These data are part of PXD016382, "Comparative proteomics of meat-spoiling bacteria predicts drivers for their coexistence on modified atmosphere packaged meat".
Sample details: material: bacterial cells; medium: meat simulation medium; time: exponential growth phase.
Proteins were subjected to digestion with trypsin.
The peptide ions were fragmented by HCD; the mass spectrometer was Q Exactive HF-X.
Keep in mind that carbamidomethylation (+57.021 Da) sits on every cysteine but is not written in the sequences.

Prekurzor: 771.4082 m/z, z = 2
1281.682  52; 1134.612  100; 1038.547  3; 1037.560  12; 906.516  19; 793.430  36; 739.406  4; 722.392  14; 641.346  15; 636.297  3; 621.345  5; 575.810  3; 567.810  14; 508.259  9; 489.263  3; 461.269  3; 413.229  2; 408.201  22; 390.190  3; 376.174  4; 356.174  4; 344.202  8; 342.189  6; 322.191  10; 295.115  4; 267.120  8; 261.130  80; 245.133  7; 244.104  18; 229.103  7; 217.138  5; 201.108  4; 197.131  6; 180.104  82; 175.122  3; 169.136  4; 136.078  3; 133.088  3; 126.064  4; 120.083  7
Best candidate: IM[+15.9949]FPMIATLGEFR (very high, 99%)
Modified residues: oxidation on M2; Chemical formula: C71H112N16O18S2; Calculated mass: 1540.7782 Da; Precursor mass error: +15.3 ppm; Share of listed intensity explained: 79%; Backbone bonds with an ion: 10 of 12; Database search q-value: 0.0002; Measured neutral mass: 1540.802 Da
Peak labels: immonium F (120.083), y1+ (175.122), b2-CH4SO+ (197.131), int. PM-CO (201.108), int. FP-CO (217.138), int. PM (229.103), int. FP (245.133), b2+ (261.130), int. M[+15.9949]F-CO (267.120), int. M[+15.9949]F (295.115), y2+ (322.191), int. PMI (342.189), b3-CH4SO+ (344.202), int. FPM (376.174), b3-H2O+ (390.190), b3+ (408.201), int. PMIA (413.229), int. FPMI (489.263), y4+ (508.259), y10++ (567.810), y5+ (621.345), b5+ (636.297), y11++ (641.346), y6+ (722.392), precursor-CH4SO++ (739.406), y7+ (793.430), y8+ (906.516), y9+ (1037.560), y10+ (1134.612), y11+ (1281.682)